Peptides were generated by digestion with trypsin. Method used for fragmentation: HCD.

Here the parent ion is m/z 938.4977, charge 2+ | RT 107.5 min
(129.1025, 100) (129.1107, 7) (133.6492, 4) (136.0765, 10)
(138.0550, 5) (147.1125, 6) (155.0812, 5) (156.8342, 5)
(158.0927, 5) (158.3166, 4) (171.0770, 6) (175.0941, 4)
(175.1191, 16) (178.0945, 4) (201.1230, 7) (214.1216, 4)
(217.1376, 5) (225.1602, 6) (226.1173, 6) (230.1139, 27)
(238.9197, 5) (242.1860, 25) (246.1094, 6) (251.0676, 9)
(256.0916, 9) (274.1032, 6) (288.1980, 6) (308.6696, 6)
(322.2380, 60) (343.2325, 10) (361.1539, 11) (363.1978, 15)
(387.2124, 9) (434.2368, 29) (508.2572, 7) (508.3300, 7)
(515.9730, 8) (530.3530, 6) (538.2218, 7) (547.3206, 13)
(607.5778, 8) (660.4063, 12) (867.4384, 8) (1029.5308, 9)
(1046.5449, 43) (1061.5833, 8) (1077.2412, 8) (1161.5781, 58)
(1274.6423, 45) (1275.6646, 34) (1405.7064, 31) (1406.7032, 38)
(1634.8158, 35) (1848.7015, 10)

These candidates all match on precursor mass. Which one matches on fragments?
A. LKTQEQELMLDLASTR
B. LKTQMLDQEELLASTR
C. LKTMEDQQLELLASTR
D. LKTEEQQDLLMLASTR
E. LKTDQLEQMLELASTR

Choice B (LKTQMLDQEELLASTR).

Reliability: very high, 99%
Explained peaks: 175.1191 (y1 +R), 363.1978 (y3 +ST), 434.2368 (y4 +A), 547.3206 (y5 +L), 660.4063 (y6 +L), 1046.5449 (y9 +QEE), 1161.5781 (y10 +D), 1274.6423 (y11 +L), 1405.7064 (y12 +M), 1634.8158 (y14 +TQ), 242.1860 (b2 +LK), 343.2325 (b3 +T), 158.0927 (y1-NH3), 1029.5308 (y9-NH3), 225.1602 (b2-NH3), 230.1139 (int(TQ)), 361.1539 (int(TQM)), 1406.7032 (y12 isotope)